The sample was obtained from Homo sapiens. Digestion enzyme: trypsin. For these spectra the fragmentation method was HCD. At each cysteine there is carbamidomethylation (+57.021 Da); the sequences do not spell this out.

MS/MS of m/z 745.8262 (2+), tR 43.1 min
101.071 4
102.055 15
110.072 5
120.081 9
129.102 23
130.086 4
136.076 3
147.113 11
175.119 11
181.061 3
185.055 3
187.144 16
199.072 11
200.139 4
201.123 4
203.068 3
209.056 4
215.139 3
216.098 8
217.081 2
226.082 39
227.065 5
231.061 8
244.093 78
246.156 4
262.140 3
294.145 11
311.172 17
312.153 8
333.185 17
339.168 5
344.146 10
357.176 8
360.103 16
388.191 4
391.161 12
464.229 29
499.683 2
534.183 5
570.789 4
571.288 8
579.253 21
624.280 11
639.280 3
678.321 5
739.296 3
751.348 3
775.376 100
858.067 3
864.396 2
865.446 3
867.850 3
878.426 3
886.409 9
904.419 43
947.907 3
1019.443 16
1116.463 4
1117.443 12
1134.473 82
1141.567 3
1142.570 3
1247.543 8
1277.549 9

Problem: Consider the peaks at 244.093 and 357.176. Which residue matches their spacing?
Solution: The residue matching the gap of 113.083 is leucine or isoleucine (L/I), residue mass 113.084.

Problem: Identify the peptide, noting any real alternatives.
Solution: {"ENIN[Deamidated]DEPVDMSAR": "high"}

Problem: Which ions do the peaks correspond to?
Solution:
ion	m/z
a1	102.055
y1	175.119
int(N[Deamidated]D-CO)	203.068
a2	216.098
b2-H2O	226.082
b2-NH3	227.065
int(N[Deamidated]D)	231.061
b2	244.093
y2	246.156
int(PVD)	312.153
y3	333.185
b3-H2O	339.168
int(IN[Deamidated]D)	344.146
b3	357.176
int(N[Deamidated]DE)	360.103
y7++	388.191
y4	464.229
y5	579.253
y11++	624.280
y6	678.321
y7	775.376
y8-H2O	886.409
y8	904.419
y9	1019.443
y10-H2O	1116.463
y10-NH3	1117.443
y10	1134.473
y11	1247.543

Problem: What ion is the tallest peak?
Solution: The identity of the m/z 775.376 peak is y7: the last 7 residues (PVDMSAR), charge 1+.